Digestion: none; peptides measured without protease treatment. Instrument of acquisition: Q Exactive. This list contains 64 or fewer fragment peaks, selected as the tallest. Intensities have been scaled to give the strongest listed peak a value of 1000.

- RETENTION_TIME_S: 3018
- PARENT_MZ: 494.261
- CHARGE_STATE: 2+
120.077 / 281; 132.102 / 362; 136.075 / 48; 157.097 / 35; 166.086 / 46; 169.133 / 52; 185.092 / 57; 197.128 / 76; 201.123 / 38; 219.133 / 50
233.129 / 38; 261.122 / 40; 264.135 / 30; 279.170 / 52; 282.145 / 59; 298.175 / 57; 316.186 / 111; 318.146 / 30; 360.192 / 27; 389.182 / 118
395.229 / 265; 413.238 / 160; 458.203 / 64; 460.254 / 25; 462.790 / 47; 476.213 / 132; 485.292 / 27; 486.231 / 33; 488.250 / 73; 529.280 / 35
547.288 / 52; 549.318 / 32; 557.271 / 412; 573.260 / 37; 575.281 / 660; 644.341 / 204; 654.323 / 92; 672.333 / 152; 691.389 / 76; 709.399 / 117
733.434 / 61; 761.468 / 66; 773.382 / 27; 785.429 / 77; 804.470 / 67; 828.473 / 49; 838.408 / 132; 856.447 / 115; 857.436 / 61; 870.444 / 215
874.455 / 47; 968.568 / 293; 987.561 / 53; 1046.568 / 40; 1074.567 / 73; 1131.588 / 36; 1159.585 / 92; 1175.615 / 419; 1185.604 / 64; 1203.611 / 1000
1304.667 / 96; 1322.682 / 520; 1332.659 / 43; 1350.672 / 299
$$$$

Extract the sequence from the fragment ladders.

The precursor is at m/z 494.261, its charge is 2+, and its neutral mass is 986.507 Da.

y ladder, starting at 19.018 for water plus a proton, read from the C-terminus:
y1 132.102: +113.084 = L/I
y2 219.133: +87.031 = S
y3 316.186: +97.053 = P
y4 413.238: +97.052 = P
Remaining mass between the last y ion and MH+: 574.28 = an unread stretch

With a proton (1.007) as the starting point, the b ladder from the N-terminus reads:
b2 197.128: +196.121 = a gap that may be P + V (this step gives no order)
b3 360.192: +163.064 = Y
b? 488.250: +128.058 = a gap that may be Q, or A + G (this step gives no order)
b? 575.281: +87.031 = S
b? 672.333: +97.052 = P
From the end of the b ladder to the whole peptide (MH+, less water): 297.17 = an unread stretch

Putting the steps together: [196.121 Da]Y[128.058 Da]SPPSL. This is not a full sequence. Any L could be I.

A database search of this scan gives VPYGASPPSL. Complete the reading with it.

- VP: calculated 196.121, observed 196.121
- GA: calculated 128.059, observed 128.058
Calculated mass 986.507 Da; observed 986.507 Da.

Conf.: almost certain, 99%
Identified fragments: y_1 = 132.102, immonium Y = 136.075, a_2 = 169.133, b_2 = 197.128, y_2-H2O = 201.123, y_2 = 219.133, internal SPP-H2O = 264.135, internal SPP = 282.145, y_3-H2O = 298.175, y_3 = 316.186, internal PYG = 318.146, b_3 = 360.192, internal PYGA = 389.182, y_4-H2O = 395.229, y_4 = 413.238, a_5 = 460.254, internal PYGAS = 476.213, b_5 = 488.250, a_6 = 547.288, b_6-H2O = 557.271, b_6 = 575.281, a_7 = 644.341, b_7-H2O = 654.323, b_7 = 672.333, y_8-H2O = 773.382, b_9-H2O = 838.408